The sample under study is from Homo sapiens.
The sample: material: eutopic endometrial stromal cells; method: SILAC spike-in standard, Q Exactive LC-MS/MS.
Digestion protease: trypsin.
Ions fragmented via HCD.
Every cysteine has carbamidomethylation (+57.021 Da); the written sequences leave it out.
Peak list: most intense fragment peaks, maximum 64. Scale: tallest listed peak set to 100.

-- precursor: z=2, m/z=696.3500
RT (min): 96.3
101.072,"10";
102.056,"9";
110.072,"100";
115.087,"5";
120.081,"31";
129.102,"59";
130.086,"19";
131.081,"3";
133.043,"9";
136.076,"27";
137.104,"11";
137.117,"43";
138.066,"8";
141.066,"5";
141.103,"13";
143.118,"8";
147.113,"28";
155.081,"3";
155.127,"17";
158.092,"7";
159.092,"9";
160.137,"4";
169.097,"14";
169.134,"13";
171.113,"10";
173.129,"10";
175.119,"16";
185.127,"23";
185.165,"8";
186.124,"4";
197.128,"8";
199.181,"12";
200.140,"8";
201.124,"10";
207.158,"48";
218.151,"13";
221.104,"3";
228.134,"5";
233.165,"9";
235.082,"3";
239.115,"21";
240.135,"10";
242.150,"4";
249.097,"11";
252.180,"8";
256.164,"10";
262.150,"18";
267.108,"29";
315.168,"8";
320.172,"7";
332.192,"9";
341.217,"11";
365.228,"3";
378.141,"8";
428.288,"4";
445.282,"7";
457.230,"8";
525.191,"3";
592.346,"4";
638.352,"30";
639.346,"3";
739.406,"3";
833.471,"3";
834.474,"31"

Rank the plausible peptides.
HEEEKFFLNAK
P(correct): 0.99

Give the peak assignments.
- 102.056: imm. E
- 110.072: imm. H
- 120.081: imm. F
- 129.102: y1-H2O
- 130.086: y1-NH3
- 147.113: y1
- 200.140: y2-H2O
- 201.124: y2-NH3
- 218.151: y2
- 239.115: a2
- 249.097: b2-H2O
- 267.108: b2
- 315.168: y3-NH3
- 332.192: y3
- 378.141: b3-H2O
- 445.282: y4
- 525.191: b4
- 592.346: y5
- 739.406: y6

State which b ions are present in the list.
b2 and b4.

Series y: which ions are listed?
y1, y2, y3, y4, y5 and y6.

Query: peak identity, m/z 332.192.
The peak at m/z 332.192 is assigned to y3, which represents the last 3 residues (NAK), charge 1+.

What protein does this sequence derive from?
Dolichyl-phosphate beta-glucosyltransferase (ALG5, Q9Y673), residues 40 to 50.